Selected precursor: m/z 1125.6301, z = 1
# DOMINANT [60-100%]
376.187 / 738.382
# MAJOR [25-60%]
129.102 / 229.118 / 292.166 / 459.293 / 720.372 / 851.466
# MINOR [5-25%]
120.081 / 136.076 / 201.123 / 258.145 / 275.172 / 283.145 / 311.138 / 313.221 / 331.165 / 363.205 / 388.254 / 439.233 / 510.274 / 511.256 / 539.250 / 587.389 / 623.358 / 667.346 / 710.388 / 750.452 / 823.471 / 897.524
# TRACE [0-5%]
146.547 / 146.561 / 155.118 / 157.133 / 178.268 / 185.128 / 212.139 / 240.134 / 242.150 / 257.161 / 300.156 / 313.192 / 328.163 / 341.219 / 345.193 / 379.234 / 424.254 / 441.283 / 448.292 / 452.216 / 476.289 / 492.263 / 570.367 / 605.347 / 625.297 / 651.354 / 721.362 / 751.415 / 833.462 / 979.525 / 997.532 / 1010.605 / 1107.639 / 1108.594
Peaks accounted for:
mz,ion
275.172,y(2) +QK
388.254,y(3) +I
459.293,y(4) +A
587.389,y(5) +K
750.452,y(6) +Y
897.524,y(7) +F
1010.605,y(8) +I
229.118,b(2) +DI
376.187,b(3) +F
539.250,b(4) +Y
667.346,b(5) +K
738.382,b(6) +A
851.466,b(7) +I
979.525,b(8) +Q
129.102,y(1)-H2O
257.161,y(2)-H2O
441.283,y(4)-H2O
570.367,y(5)-NH3
720.372,b(6)-H2O
721.362,b(6)-NH3
833.462,b(7)-H2O
201.123,a(2)
511.256,a(4)
710.388,a(6)
823.471,a(7)
157.133,internal AI-CO
185.128,internal AI
242.150,internal IQ
283.145,internal FY-CO
292.166,internal YK
311.138,internal FY
363.205,internal YKA
439.233,internal FYK
476.289,internal YKAI
510.274,internal FYKA
120.081,F immonium
136.076,Y immonium
Candidate sequences:
* DIFYKAIQK | 99%
Modifications: none; Precursor mass error: -0.2 ppm; Share of listed intensity explained: 87%; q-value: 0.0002; Species: Homo sapiens; Measured neutral mass: 1124.623 Da; Stretches of unproven order: none

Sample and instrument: Species of origin: Homo sapiens. Recorded for this sample: clinical group: acute myeloid leukemia; extract: HLA-bound peptides (immunoprecipitation). Which protease was used? None; the peptides were measured undigested. Fragmented by HCD.